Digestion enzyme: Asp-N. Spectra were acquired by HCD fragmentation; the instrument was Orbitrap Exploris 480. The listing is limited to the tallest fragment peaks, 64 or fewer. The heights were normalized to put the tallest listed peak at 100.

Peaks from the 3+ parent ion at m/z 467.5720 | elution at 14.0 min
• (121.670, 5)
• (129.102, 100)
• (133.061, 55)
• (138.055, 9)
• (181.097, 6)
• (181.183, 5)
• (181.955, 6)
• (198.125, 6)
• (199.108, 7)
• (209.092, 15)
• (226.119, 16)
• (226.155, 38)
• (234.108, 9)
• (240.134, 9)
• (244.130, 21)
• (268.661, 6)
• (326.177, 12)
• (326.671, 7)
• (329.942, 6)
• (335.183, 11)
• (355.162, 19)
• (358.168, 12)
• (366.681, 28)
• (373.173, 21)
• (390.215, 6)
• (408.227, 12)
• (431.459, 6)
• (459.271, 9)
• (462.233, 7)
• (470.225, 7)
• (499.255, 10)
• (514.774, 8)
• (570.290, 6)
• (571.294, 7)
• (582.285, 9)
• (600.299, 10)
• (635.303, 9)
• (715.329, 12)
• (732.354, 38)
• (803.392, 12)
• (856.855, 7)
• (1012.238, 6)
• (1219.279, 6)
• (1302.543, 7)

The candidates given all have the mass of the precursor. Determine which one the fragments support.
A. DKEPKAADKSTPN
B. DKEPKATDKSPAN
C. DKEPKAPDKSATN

C - DKEPKAPDKSATN. Per candidate, the matched b and y ions number 9 for A, 9 for B and 11 for C.

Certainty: very strong
Fragment ions: 133.06 y1 | 226.12 b2-H2O | 226.16 int(PK) | 234.11 y2 | 244.13 b2 | 326.18 b6-H2O^2 | 326.67 b6-NH3^2 | 335.18 b6^2 | 355.16 b3-H2O | 358.17 y7-NH3^2 | 366.68 y7^2 | 373.17 b3 | 470.23 b4 | 499.26 int(PDKSA) | 514.77 y10^2 | 570.29 y11-H2O^2 | 600.30 int(PDKSAT) | 635.30 y6 | 715.33 y7-NH3 | 732.35 y7 | 803.39 y8